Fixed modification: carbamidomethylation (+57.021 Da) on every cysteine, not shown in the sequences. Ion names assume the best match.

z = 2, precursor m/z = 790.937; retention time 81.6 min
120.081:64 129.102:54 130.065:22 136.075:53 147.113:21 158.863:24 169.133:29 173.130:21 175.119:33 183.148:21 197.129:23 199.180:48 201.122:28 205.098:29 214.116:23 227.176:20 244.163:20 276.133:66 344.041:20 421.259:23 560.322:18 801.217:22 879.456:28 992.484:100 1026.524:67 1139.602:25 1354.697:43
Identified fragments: 175.119 is y1, 421.259 is y3, 879.456 is y7, 1026.524 is y8, 1139.602 is y9, 1354.697 is y11, 227.176 is b2, 199.180 is a2, 120.081 is immonium F
Best match: LISQLFESEIFVR (0.99)
Modified residues: none
Monoisotopic mass: 1579.8610 Da
Matched intensity: 37%
Protein match: Potassium channel tetramerisation-type BTB domain-containing protein (ASPBRDRAFT_52639, A0A1L9USH5)
Residues: 117-129
Organism: Aspergillus brasiliensis

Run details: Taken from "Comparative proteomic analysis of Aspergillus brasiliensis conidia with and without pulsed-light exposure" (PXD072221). The sample material stems from Aspergillus brasiliensis CBS 101740. Sample details: strain: CBS 101740; material: conidia; treatment: untreated control; dose: 0 J/cm2. Proteolysis was carried out with trypsin. Data acquired on Q Exactive HF.